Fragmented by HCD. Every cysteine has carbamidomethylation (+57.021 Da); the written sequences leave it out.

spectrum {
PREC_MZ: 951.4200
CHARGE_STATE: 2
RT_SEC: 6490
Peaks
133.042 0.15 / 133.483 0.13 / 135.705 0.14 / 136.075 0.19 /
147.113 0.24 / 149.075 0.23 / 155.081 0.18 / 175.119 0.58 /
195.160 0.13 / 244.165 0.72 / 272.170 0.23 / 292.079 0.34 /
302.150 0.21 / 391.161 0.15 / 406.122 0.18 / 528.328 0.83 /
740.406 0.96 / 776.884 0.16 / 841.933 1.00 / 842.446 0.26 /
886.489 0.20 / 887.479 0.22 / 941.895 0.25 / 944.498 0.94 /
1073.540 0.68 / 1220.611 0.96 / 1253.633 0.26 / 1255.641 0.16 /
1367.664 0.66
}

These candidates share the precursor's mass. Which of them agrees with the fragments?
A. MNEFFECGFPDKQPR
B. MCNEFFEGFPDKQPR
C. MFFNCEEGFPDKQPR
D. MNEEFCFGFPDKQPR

Which one? B, MCNEFFEGFPDKQPR.

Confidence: 99%
Interpreted peaks: imm. C(cam) 133.042, y(1)+ 175.119, y(2)+ 272.170, b(2)+ 292.079, int(GFP) 302.150, int(NEF) 391.161, b(3)+ 406.122, y(4)+ 528.328, y(6)+ 740.406, y(7)+ 887.479, y(8)+ 944.498, y(9)+ 1073.540, y(10)+ 1220.611, y(11)+ 1367.664